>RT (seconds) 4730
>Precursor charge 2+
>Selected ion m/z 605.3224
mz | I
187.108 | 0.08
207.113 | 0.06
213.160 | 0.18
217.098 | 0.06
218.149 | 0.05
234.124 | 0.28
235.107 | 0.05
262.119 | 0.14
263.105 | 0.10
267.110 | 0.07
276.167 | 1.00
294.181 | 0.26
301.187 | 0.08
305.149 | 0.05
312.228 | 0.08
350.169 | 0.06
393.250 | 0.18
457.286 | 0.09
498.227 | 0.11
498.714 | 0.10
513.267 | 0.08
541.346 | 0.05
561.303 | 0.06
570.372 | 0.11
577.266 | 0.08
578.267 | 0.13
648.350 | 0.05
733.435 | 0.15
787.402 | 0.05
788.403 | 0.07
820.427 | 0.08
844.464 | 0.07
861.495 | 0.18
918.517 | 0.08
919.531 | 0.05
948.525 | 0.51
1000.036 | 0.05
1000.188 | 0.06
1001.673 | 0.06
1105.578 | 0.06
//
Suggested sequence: NFSQYIRPGK - very high
Modifications: none
Elemental formula: C55H84N16O15
Precursor error: +0.0 ppm
Intensity explained: 33%
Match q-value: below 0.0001
Precursor neutral mass: 1208.630 Da
Order taken from the database: N1-F2, P8-K10
Fragment ions: y2-NH3 187.108, a2 234.124, b2 262.119, y3 301.187, y4 457.286, y5 570.372, y6 733.435, y7-NH3 844.464, y7 861.495, y8 948.525

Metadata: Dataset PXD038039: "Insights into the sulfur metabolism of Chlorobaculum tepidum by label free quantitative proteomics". Sample: Chlorobaculum tepidum TLS. Sample details: material: whole cell lysate; time: 20 hours post incubation. Enzymatic digestion was performed using trypsin. The fragmentation method was HCD.